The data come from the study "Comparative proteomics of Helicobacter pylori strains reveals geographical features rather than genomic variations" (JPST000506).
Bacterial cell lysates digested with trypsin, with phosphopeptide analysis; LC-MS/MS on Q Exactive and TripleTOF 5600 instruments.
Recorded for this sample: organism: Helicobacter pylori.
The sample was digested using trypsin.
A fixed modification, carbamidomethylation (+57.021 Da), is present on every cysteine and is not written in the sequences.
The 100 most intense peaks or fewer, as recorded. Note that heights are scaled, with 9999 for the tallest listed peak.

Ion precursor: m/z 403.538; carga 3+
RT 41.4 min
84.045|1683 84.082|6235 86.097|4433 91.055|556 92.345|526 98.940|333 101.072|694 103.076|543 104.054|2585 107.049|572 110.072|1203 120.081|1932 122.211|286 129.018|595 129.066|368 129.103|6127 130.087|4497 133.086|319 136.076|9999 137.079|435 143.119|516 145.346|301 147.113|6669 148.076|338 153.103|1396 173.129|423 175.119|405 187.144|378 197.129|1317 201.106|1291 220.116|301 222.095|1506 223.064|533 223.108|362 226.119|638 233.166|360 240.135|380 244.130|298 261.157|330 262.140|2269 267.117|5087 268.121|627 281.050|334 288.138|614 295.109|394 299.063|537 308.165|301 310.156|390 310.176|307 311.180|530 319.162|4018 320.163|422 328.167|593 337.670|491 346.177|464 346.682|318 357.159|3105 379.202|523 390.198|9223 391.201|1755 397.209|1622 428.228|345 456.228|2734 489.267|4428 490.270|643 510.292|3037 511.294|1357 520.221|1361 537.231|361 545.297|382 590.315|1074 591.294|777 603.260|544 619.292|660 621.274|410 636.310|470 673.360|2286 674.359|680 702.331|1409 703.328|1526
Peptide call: VPMQYTVAGDK - 0.99
PTMs: none
Chemical formula: C53H85N13O17S
Calculated monoisotopic mass: 1207.5907 Da
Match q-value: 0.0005
Organism: Helicobacter pylori
Measured neutral mass: 1207.592 Da
Order not fixed by the main ion series: V1-P2
Peak annotations:
  84.045 Q-NH3 immonium
  84.082 K-NH3 immonium
  101.072 Q immonium
  104.054 M immonium
  129.066 int(AG)
  129.103 y1-H2O+
  130.087 y1-NH3+
  136.076 Y immonium
  137.079 Y immonium isotope
  147.113 y1+
  197.129 b2+
  244.130 y2-H2O+
  262.140 y2+
  310.156 b3-H2O+
  319.162 y3+
  320.163 y3+ isotope
  328.167 b3+
  357.159 int(PMQ)
  390.198 y4+
  391.201 y4+ isotope
  456.228 b4+
  489.267 y5+
  490.270 y5+ isotope
  520.221 int(PMQY)
  590.315 y6+
  591.294 a5+
  619.292 b5+
  621.274 int(PMQYT)
  702.331 b6-H2O+